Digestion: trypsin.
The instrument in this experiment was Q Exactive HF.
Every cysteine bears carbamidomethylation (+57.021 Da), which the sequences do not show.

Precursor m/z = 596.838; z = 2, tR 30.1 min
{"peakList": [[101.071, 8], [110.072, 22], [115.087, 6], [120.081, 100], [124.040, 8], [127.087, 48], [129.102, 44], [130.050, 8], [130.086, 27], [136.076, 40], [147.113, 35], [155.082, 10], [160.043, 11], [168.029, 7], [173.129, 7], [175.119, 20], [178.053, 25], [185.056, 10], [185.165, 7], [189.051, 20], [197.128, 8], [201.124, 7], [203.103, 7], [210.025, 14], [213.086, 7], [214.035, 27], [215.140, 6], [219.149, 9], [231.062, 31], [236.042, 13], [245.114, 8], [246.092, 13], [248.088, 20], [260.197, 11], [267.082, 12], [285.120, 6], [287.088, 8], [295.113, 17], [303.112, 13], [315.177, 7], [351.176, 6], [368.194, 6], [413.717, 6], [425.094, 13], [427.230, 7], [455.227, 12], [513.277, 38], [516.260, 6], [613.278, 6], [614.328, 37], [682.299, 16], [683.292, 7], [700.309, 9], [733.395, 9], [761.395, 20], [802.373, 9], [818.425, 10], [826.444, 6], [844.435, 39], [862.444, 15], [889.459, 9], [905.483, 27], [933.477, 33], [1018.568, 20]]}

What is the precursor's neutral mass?
1191.661 Da, found by subtracting 1.00728 from the m/z and multiplying the difference by 2.

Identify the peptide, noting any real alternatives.
RVAADTFTALK, probability 99%

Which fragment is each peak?
immonium F = 120.08, y1-H2O = 129.10, y1-NH3 = 130.09, y1 = 147.11, y2 = 260.20, b5 = 513.28, b6 = 614.33, a7 = 733.40, b7 = 761.40, b8-H2O = 844.44, b8 = 862.44, a9 = 905.48, b9 = 933.48, y10-H2O = 1018.57

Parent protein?
Ras GTPase-activating-like protein IQGAP1 (Iqgap1, Q9JKF1), residues 231 to 241; it is shared, with other genes numbering 1.

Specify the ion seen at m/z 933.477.
It is b9 at m/z 933.477: the first 9 residues (RVAADTFTA), charge 1+.

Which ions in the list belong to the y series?
y1 and y2.

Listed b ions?
b5, b6, b7, b8 and b9.